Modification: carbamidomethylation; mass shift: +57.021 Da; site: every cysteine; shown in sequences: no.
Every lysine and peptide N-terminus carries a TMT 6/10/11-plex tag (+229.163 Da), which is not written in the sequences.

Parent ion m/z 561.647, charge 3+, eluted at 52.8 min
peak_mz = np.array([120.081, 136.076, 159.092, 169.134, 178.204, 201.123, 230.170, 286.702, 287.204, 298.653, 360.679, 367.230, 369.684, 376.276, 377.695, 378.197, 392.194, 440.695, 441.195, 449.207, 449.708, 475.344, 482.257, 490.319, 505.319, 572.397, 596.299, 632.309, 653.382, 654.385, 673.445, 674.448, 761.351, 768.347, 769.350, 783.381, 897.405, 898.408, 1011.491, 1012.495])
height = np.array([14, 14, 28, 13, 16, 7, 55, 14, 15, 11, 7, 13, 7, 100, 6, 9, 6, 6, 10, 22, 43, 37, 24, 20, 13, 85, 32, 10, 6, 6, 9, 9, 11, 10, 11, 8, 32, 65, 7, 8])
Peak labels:
376.276 → y1
572.397 → y3
230.170 → intact tag
475.344 → y2
596.299 → b3
897.405 → b5
159.092 → Imm-W
482.257 → b2
449.207 → b5(2+)
286.702 → y3(2+)
367.230 → b1
298.653 → b3(2+)
673.445 → y4
440.695 → b5-NH3(2+)
First choice: HDNWDLTPVK, confident
Explained intensity: 57%; From protein: Serum paraoxonase/lactonase 3 (Pon3, Q62087); Residues: 250-259; Organism: Mus musculus; Neutral mass: 1681.919 Da

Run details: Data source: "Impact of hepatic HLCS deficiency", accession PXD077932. The analysed material came from Mus musculus. Recorded for this sample: run type: fraction series; material: liver; genotype: Hlcs floxed; time: 24 h fasted; tmt mix: eGFP-injected control and iCre-injected Hlcs liver knockout; fraction: 3. The protease here was trypsin. Mass spectrometer: Orbitrap Fusion Lumos. Fragmentation method: HCD.